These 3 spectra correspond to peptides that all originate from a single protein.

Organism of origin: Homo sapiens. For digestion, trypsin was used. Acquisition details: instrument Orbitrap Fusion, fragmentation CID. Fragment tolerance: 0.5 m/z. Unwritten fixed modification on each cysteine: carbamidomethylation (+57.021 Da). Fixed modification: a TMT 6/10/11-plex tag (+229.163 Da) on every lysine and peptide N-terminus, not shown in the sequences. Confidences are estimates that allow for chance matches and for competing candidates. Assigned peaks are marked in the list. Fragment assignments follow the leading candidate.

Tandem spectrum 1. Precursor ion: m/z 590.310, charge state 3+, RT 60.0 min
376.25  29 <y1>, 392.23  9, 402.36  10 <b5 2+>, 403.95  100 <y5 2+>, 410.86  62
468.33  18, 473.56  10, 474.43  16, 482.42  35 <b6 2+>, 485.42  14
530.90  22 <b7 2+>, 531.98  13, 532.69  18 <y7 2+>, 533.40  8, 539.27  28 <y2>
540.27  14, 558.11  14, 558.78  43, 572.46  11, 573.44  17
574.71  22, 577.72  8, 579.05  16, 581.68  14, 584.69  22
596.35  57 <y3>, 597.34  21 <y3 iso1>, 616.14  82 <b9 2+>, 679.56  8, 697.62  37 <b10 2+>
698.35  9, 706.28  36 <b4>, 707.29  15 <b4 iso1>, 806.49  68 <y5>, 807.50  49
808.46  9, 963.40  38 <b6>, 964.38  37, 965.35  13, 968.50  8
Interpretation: TTCNPCPLGYK
Posterior probability: 0.99
Runners-up: n/a

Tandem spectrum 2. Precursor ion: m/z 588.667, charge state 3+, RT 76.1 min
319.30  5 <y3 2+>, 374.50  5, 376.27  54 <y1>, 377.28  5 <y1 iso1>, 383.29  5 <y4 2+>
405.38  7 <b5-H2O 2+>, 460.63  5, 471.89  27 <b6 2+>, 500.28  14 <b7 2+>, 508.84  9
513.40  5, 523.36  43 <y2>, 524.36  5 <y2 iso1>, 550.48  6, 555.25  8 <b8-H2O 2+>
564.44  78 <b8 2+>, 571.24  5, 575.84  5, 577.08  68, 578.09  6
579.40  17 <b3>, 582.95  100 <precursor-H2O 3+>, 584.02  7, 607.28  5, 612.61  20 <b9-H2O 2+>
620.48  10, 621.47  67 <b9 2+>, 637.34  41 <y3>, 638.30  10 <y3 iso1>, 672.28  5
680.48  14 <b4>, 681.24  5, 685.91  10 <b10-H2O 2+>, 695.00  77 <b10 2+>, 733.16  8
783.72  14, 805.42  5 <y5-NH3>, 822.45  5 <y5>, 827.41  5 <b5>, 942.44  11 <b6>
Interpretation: HIVTFDGQNFK
Posterior probability: 0.99
Runners-up: n/a

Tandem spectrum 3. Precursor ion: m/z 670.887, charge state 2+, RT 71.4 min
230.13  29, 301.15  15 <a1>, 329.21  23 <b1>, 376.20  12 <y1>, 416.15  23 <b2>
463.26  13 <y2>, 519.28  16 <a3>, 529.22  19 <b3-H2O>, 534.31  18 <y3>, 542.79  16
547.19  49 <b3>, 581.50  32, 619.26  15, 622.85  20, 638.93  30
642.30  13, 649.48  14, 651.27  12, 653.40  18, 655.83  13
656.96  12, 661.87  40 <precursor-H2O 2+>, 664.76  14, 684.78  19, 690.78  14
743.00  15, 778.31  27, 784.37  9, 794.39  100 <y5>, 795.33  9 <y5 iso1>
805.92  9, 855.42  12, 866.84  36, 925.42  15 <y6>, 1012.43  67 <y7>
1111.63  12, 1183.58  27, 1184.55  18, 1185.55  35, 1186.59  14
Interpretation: VSMPYASK
Posterior probability: 0.99
Runners-up: n/a

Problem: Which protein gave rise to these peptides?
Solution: von Willebrand factor (VWF, P04275).